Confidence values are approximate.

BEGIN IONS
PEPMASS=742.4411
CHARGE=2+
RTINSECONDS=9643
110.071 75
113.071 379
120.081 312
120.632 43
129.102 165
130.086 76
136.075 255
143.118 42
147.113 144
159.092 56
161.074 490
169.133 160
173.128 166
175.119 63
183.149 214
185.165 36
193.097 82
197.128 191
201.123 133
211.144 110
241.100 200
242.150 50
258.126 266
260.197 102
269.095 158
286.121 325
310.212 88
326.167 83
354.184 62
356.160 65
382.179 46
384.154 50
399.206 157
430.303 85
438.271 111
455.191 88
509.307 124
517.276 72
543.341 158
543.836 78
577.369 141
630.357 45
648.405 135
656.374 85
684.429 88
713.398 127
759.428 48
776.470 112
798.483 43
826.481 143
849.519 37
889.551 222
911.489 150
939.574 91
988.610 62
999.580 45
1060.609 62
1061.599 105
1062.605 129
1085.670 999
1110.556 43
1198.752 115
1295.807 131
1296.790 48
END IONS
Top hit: (+57.02)-MPIPVIQAFGILK
Probability correct: 70%
Also possible: M(+57.02)PIPVIQAFGILK (prob. 15%)
Too few site-determining ions to place the modification firmly.
Precursor neutral mass: 1482.868 Da
Identified fragments (top candidate): immonium F at 120.081, y1-H2O at 129.102, y1-NH3 at 130.086, y1 at 147.113, a1 at 161.074, internal PV-CO at 169.133, internal PI-CO at 183.149, internal PV at 197.128, internal PI at 211.144, internal IQ at 242.150, a2 at 258.126, y2 at 260.197, b2 at 286.121, internal IPV at 310.212, b3 at 399.206, y4 at 430.303, internal PVIQ at 438.271, internal PVIQA at 509.307, y10++ at 543.341, y5 at 577.369, y6 at 648.405, internal PVIQAF at 656.374, y7 at 776.470, y8 at 889.551, y9 at 988.610, y10 at 1085.670, y11 at 1198.752, y12 at 1295.807

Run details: The sample was taken from Mus musculus. The sample: genotype: wild type. The proteins were cleaved with trypsin. Setup: Q Exactive Plus, HCD.